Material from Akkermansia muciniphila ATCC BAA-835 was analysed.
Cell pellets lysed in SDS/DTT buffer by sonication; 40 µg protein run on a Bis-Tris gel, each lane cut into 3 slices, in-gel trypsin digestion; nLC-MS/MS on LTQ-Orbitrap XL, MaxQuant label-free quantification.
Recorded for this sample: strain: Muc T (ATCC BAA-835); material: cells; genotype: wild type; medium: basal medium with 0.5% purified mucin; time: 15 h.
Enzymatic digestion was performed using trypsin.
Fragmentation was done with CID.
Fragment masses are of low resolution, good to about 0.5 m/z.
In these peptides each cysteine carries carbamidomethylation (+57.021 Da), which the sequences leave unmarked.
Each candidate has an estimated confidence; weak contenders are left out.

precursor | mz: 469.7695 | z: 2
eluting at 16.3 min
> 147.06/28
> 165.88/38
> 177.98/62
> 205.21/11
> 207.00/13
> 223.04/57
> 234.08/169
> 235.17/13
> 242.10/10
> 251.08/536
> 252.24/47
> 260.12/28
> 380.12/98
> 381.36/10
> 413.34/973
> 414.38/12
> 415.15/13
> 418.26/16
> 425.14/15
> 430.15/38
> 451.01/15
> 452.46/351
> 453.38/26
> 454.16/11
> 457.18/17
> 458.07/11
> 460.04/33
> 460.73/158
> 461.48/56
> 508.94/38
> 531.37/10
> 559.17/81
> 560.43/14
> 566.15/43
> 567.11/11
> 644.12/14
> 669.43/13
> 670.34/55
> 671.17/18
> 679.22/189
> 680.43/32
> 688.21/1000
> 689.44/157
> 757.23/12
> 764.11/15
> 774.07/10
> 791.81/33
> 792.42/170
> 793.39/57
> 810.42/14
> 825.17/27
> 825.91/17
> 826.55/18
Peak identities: 147.06 (y1); 260.12 (y2); 430.15 (y4); 559.17 (y5); 688.21 (y6); 413.34 (y7++); 251.08 (b2); 380.12 (b3); 566.15 (b5); 679.22 (b6); 792.42 (b7); 670.34 (y6-H2O); 234.08 (b2-NH3); 223.04 (a2); 460.73 (precursor-H2O++); 567.11 (b5 M+1); 671.17 (y6-H2O M+1); 793.39 (b7 M+1)
ID: LHEEGILK (very high)
PTMs: none
Formula: C42H71N11O13
Calculated mass: 937.5233 Da
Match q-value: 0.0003
Source protein: Carbamoyl phosphate synthase large chain (carB, B2UPH5)
Organism: Akkermansia muciniphila